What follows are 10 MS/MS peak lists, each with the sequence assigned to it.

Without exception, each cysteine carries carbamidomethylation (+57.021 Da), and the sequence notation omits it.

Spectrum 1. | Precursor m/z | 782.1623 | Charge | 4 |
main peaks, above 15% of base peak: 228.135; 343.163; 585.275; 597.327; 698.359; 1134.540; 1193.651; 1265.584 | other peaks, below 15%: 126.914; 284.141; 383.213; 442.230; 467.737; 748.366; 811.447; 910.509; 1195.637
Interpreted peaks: 585.275 is y5+, 698.359 is y6+, 811.447 is y7+, 910.509 is y8+, 1193.651 is y10+, 597.327 is y10++, 748.366 is b8+, 467.737 is b10++, 1134.540 is b12+, 1265.584 is b13+, 284.141 is y5-H2O++, 228.135 is internal NL, 343.163 is internal NLD, 442.230 is internal VNLD
Shortlist: {"KGGAFTGEVSAEMLVNLDIPWVILGHSER": 0.90}

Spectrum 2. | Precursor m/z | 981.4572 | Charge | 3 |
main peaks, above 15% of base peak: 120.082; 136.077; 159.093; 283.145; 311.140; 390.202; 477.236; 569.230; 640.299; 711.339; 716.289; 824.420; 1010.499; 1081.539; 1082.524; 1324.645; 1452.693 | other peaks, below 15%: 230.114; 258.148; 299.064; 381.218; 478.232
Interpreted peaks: 390.202 is y3+, 477.236 is y4+, 640.299 is y5+, 711.339 is y6+, 824.420 is y7+, 1010.499 is y8+, 1081.539 is y9+, 1324.645 is y11+, 1452.693 is y13+, 311.140 is b2+, 569.230 is b4+, 716.289 is b5+, 258.148 is y2-H2O+, 230.114 is y4-H2O++, 283.145 is a2+, 120.082 is imm(F), 136.077 is imm(Y), 159.093 is imm(W)
Shortlist: {"FYEEFNAAAATQFGAGWAWLAYSNEK": 0.90}

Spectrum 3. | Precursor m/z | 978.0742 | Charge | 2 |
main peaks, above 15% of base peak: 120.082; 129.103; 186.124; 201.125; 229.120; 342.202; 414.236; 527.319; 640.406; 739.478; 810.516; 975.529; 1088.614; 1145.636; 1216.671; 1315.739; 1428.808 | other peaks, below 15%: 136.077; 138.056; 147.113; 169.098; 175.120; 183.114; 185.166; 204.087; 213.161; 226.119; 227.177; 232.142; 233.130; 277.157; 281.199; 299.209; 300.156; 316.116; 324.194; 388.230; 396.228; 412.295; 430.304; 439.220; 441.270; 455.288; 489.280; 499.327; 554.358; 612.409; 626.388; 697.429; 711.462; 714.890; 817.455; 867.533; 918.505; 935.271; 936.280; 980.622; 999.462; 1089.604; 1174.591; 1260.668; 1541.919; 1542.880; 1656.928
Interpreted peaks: 175.120 is y1+, 232.142 is y2+, 388.230 is y4+, 489.280 is y5+, 817.455 is y9+, 918.505 is y10+, 975.529 is y11+, 1088.614 is y12+, 1145.636 is y13+, 1216.671 is y14+, 1315.739 is y15+, 1428.808 is y16+, 1541.919 is y17+, 1656.928 is y18+, 186.124 is b2+, 299.209 is b3+, 414.236 is b4+, 527.319 is b5+, 640.406 is b6+, 739.478 is b7+, 810.516 is b8+, 867.533 is b9+, 980.622 is b10+, 169.098 is b2-NH3+, 281.199 is b3-H2O+, 396.228 is b4-H2O+, 499.327 is a5+, 612.409 is a6+, 185.166 is internal LV-CO, 201.125 is internal ID-CO, 213.161 is internal LV, 227.177 is internal IL, 229.120 is internal ID, 342.202 is internal IDI, 441.270 is internal DILV, 455.288 is internal IDIL
Shortlist: {"GKIDILVAGIGTGGTITGVGR": 0.99}

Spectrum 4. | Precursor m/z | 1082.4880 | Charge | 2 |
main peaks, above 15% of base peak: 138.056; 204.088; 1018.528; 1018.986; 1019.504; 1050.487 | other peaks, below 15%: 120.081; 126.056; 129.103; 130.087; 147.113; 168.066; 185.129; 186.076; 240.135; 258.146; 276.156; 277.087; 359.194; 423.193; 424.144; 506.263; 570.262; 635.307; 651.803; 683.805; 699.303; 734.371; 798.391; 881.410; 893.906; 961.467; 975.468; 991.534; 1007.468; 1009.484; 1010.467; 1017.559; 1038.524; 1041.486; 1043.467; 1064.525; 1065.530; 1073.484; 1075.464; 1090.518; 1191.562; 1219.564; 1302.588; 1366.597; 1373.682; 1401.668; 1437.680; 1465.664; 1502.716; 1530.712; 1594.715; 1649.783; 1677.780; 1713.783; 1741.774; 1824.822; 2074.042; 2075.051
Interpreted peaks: 147.113 is y1+, 276.156 is y2+, 423.193 is y3+, 570.262 is y4+, 699.303 is y5+, 185.129 is b2+, 961.467 is b8+, 1090.518 is b9+, 1219.564 is b10+, 1366.597 is b11+, 683.805 is b11++, 1465.664 is b12+, 1594.715 is b13+, 1741.774 is b14+, 129.103 is y1-H2O+, 130.087 is y1-NH3+, 258.146 is y2-H2O+, 359.194 is y3-CH4SO+, 506.263 is y4-CH4SO+, 635.307 is y5-CH4SO+, 734.371 is y6-CH4SO+, 881.410 is y7-CH4SO+, 1401.668 is b12-CH4SO+, 1530.712 is b13-CH4SO+, 1677.780 is b14-CH4SO+, 1824.822 is b15-CH4SO+, 1191.562 is a10+, 1437.680 is a12+, 1713.783 is a14+, 1050.487 is precursor-CH4SO++, 1073.484 is precursor-H2O++, 120.081 is imm(F)
Shortlist: {"LAEQAERYEEM[+15.9949]VEFM[+15.9949]EK": 0.99}

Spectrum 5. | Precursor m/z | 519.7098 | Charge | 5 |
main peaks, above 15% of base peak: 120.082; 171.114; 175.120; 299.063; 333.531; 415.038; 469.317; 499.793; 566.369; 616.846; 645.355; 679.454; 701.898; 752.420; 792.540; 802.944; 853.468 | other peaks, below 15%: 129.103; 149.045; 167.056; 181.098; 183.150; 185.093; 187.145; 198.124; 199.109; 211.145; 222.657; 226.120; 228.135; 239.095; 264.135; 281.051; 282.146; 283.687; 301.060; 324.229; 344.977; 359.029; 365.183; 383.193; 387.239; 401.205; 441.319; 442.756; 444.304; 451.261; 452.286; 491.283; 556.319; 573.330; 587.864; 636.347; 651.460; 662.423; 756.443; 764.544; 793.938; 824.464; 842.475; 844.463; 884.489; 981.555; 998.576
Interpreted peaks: 175.120 is y1+, 444.304 is y3+, 222.657 is y3++, 387.239 is y6++, 451.261 is y7++, 998.576 is y8+, 499.793 is y8++, 333.531 is y8+++, 573.330 is y9++, 616.846 is y10++, 645.355 is y11++, 701.898 is y12++, 752.420 is y13++, 802.944 is y14++, 853.468 is y15++, 469.317 is b4+, 566.369 is b5+, 283.687 is b5++, 679.454 is b6+, 792.540 is b7+, 556.319 is y4-NH3+, 756.443 is y6-NH3+, 884.489 is y7-NH3+, 442.756 is y7-NH3++, 981.555 is y8-NH3+, 491.283 is y8-NH3++, 636.347 is y11-H2O++, 793.938 is y14-H2O++, 844.463 is y15-H2O++, 452.286 is b4-NH3+, 662.423 is b6-NH3+, 587.864 is b11-H2O++, 441.319 is a4+, 651.460 is a6+, 764.544 is a7+, 171.114 is internal IG, 181.098 is internal PT-H2O, 183.150 is internal LP-CO, 198.124 is internal PQ-CO, 199.109 is internal PT, 211.145 is internal LP, 226.120 is internal PQ, 228.135 is internal LN, 324.229 is internal LPI, 401.205 is internal PTTT, 120.082 is imm(F)
Shortlist: {"KLNLPILPTTTIGSFPQTVELRR": 0.99}

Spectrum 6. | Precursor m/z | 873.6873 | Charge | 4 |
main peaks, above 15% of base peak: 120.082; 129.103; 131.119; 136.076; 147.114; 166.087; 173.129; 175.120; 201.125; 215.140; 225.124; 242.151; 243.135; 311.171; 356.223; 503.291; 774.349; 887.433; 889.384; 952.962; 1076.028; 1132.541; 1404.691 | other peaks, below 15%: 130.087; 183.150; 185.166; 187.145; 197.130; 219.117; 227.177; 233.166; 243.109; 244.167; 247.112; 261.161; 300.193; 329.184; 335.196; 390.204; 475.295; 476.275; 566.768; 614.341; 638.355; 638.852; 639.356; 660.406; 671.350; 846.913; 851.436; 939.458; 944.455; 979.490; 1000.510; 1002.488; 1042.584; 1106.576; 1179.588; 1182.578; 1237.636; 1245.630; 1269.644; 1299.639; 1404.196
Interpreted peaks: 147.114 is y1+, 335.196 is y3+, 846.913 is y15++, 952.962 is y17++, 1002.488 is y18++, 1076.028 is y19++, 1182.578 is y21++, 247.112 is b2+, 774.349 is b7+, 887.433 is b8+, 1000.510 is b9+, 129.103 is y1-H2O+, 130.087 is y1-NH3+, 944.455 is y17-NH3++, 311.171 is b3-CH4SO+, 219.117 is a2+, 120.082 is imm(F)
Shortlist: {"M[+15.9949]VQNGDILLQNVFVPDEDRLPGVNSFQDTSK": 0.90}

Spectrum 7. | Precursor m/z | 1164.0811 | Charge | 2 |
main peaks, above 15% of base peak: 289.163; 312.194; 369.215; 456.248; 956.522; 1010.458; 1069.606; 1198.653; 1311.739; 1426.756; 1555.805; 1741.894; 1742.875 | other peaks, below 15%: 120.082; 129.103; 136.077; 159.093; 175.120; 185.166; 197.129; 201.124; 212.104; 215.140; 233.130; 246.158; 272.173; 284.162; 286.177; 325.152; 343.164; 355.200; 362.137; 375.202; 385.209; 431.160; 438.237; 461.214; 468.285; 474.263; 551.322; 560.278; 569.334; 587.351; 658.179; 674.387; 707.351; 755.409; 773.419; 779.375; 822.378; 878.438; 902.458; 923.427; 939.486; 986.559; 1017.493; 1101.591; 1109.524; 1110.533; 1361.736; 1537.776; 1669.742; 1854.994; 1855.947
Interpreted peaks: 175.120 is y1+, 674.387 is y5+, 986.559 is y9+, 1101.591 is y10+, 1361.736 is y12+, 362.137 is b3-H2O+, 120.082 is imm(F), 136.077 is imm(Y)
Shortlist: {"DTYLNTEEFIDAVAAELKER": 0.90}

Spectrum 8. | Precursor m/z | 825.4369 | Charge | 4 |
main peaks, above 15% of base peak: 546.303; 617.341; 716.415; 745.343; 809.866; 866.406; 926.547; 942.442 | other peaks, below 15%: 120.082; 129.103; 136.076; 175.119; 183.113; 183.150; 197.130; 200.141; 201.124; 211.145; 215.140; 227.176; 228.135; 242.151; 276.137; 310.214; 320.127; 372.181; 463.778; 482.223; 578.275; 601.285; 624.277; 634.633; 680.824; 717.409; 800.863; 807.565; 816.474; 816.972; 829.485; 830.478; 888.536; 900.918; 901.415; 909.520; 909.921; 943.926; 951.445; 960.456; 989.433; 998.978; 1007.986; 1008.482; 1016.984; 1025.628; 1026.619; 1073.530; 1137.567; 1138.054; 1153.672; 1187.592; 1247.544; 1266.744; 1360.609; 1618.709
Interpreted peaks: 175.119 is y1+, 546.303 is y5+, 617.341 is y6+, 716.415 is y7+, 829.485 is y8+, 926.547 is y9+, 463.778 is y9++, 1025.628 is y10+, 1153.672 is y11+, 1266.744 is y12+, 482.223 is b5+, 1247.544 is b12+, 624.277 is b12++, 1360.609 is b13+, 680.824 is b13++, 745.343 is b14++, 1618.709 is b15+, 809.866 is b15++, 866.406 is b16++, 909.921 is b17++, 960.456 is b18++, 1016.984 is b19++, 1073.530 is b20++, 1137.567 is b21++, 909.520 is y9-NH3+, 800.863 is b15-H2O++, 900.918 is b17-H2O++, 951.445 is b18-H2O++, 1007.986 is b19-H2O++, 183.113 is internal LS-H2O, 183.150 is internal PL-CO, 197.130 is internal VP, 200.141 is internal QV-CO, 201.124 is internal LS, 211.145 is internal PL, 215.140 is internal TL, 227.176 is internal LL, 228.135 is internal QV, 242.151 is internal LQ, 310.214 is internal VPL, 372.181 is internal HPH, 901.415 is b17-H2O++ M+1, 1008.482 is b19-H2O++ M+1
Shortlist: {"GGMVHPHTSVEDLEELSTLLQVPLVAGTVNR": 0.99}

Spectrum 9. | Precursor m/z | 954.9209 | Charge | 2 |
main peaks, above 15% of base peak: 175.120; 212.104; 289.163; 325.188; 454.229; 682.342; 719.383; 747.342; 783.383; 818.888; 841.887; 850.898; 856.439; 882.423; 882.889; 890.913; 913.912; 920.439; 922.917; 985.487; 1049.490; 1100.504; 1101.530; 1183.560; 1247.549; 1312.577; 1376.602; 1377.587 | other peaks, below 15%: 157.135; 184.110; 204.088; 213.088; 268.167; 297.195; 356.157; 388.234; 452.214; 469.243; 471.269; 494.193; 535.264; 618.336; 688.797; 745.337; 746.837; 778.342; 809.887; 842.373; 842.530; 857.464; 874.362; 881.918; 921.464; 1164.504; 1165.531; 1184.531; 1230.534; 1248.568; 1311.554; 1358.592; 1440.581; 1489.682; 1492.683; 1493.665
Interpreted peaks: 175.120 is y1+, 289.163 is y2+, 388.234 is y3+, 535.264 is y4+, 682.342 is y5+, 783.383 is y6+, 920.439 is y7+, 1049.490 is y8+, 1164.504 is y9+, 1311.554 is y10+, 1440.581 is y11+, 882.889 is y14++, 356.157 is b4+, 469.243 is b5+, 471.269 is y4-CH4SO+, 618.336 is y5-CH4SO+, 719.383 is y6-CH4SO+, 856.439 is y7-CH4SO+, 985.487 is y8-CH4SO+, 1247.549 is y10-CH4SO+, 1376.602 is y11-CH4SO+, 1489.682 is y12-CH4SO+, 874.362 is y14-NH3++, 452.214 is b5-NH3+, 922.917 is precursor-CH4SO++, 325.188 is internal PNI, 454.229 is internal PNIE
Shortlist: {"GSPNIEM[+15.9949]DEHTFM[+15.9949]VNR": 0.99}

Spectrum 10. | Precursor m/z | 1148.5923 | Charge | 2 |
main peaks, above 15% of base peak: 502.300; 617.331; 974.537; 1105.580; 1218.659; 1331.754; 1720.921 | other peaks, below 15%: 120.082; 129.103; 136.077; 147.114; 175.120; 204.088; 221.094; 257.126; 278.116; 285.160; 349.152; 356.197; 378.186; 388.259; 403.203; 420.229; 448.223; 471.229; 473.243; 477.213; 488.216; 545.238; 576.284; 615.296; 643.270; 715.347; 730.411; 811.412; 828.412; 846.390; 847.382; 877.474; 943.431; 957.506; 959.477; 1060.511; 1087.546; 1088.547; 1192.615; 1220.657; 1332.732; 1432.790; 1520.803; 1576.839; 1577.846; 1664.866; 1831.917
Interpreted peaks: 147.114 is y1+, 388.259 is y3+, 502.300 is y4+, 617.331 is y5+, 730.411 is y6+, 877.474 is y7+, 974.537 is y8+, 1105.580 is y9+, 1218.659 is y10+, 1331.754 is y11+, 1432.790 is y12+, 1576.839 is y14+, 1720.921 is y16+, 448.223 is b5+, 576.284 is b6+, 957.506 is y8-NH3+, 1088.547 is y9-NH3+, 1831.917 is y17-NH3+, 615.296 is b7-H2O+, 846.390 is b10-H2O+, 1060.511 is b12-H2O+, 129.103 is a2+, 420.229 is a5+, 221.094 is internal GY, 257.126 is internal GAQ, 278.116 is internal GYG, 349.152 is internal GYGA, 356.197 is internal NQL, 473.243 is internal PFLD, 715.347 is internal PFLDNQ, 120.082 is imm(F), 136.077 is imm(Y), 1577.846 is y14+ M+1
Shortlist: {"VGYGAQGSGSTLIMPFLDNQLK": 0.99}

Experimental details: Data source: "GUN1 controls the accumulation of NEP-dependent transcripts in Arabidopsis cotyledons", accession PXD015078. The specimen is from Arabidopsis thaliana. Proteins were proteolysed with trypsin. MS used: Q Exactive.